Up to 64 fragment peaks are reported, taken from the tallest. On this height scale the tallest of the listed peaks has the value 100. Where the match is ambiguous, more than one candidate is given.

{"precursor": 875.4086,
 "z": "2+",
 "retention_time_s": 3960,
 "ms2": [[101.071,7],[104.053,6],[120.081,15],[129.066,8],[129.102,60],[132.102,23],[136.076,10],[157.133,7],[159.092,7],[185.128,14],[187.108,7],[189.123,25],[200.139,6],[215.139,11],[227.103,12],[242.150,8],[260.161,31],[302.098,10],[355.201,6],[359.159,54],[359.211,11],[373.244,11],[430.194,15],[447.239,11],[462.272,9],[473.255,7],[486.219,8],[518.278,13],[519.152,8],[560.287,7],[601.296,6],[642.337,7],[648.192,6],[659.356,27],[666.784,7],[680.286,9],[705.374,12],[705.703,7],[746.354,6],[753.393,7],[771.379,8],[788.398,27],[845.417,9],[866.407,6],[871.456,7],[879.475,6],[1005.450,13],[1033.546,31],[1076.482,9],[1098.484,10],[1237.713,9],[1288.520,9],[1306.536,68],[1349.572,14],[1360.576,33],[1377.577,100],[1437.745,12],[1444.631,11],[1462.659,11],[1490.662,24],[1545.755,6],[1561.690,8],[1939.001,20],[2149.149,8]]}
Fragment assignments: 132.102 y1, 189.123 y2, 260.161 y3, 373.244 y4, 359.211 b3, 473.255 b4, 560.287 b5, 659.356 b6, 788.398 b7, 845.417 b8, 1005.450 b9, 1076.482 b10, 1306.536 b12, 1377.577 b13, 1490.662 b14, 1561.690 b15, 242.150 y3-H2O, 1288.520 b12-H2O, 680.286 b13-H2O(2+), 1462.659 a14, 866.407 parent-H2O(2+), 101.071 int. AG-CO, 129.066 int. AG, 157.133 int. AL-CO, 185.128 int. AL, 187.108 int. SV, 302.098 int. ADD, 430.194 int. NSVE, 104.053 imm. M
Peptide call: KMVNSVEGC(+57.02)ADDALAGL
How sure: confident, 98%
Alternative assignments: none close
Molecular formula: C71H120N20O27S2; Theoretical neutral mass: 1748.8073 Da; Matched intensity: 53%; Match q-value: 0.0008; Protein match: Triokinase/FMN cyclase (Tkfc, Q8VC30); Position in protein: 5-21; Protein's organism: Mus musculus; Precursor neutral mass: 1748.803 Da; Stretches of unproven order: K1-V3

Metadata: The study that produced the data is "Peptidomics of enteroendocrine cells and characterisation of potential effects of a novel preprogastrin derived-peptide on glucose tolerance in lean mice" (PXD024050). The sample analysed here came from Mus musculus. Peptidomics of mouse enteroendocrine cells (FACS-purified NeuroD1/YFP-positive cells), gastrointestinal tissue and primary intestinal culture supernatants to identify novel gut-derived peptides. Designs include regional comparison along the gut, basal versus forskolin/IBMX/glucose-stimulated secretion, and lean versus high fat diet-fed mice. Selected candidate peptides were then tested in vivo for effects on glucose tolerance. No protease step here; the peptides were measured undigested. Analysis was carried out on Q Exactive.